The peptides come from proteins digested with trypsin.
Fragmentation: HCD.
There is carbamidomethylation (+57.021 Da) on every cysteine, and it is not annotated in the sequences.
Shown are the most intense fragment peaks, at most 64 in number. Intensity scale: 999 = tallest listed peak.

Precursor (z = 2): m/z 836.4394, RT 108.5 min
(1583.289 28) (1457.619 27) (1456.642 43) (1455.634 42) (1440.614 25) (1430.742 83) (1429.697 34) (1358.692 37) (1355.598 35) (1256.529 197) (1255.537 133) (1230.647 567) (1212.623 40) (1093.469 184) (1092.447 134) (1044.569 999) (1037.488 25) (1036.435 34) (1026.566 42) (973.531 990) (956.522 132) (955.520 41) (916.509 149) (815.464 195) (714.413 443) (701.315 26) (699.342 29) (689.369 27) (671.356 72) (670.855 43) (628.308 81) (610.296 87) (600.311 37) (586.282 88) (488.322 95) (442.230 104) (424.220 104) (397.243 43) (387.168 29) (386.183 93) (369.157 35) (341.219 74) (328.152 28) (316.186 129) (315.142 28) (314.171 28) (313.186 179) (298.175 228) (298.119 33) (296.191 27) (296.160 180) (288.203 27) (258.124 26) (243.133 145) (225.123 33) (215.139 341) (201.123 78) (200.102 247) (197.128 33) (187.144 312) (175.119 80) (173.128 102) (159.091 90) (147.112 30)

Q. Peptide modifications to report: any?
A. Modifications to report: none.

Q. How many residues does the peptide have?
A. Residues: 15.

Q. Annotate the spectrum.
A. 175.12 -> y(1) +R, 288.20 -> y(2) +I, 488.32 -> y(4) +TV, 714.41 -> y(6) +PE, 815.46 -> y(7) +T, 916.51 -> y(8) +T, 973.53 -> y(9) +G, 1044.57 -> y(10) +A, 1230.65 -> y(11) +W, 243.13 -> b(2) +EI, 314.17 -> b(3) +A, 442.23 -> b(4) +Q, 628.31 -> b(5) +W, 699.34 -> b(6) +A, 955.52 -> y(9)-H2O, 1026.57 -> y(10)-H2O, 670.86 -> y(12)-H2O 2+, 225.12 -> b(2)-H2O, 296.16 -> b(3)-H2O, 424.22 -> b(4)-H2O, 610.30 -> b(5)-H2O, 215.14 -> a(2), 600.31 -> a(5), 173.13 -> int(TV-CO), 200.10 -> int(AQ), 201.12 -> int(TV), 258.12 -> int(WA), 313.19 -> int(IAQ), 315.14 -> int(QW), 328.15 -> int(TPE), 386.18 -> int(AQW), 159.09 -> immonium W

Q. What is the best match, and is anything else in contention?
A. EIAQWAGTTPETVIR (prob. 99%)

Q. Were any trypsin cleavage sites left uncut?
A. No missed cleavages.

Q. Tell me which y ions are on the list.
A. y1, y2, y4, y6, y7, y8, y9, y10 and y11.

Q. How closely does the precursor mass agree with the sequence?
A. Theoretical m/z = 836.4387, thus error = +0.9 ppm.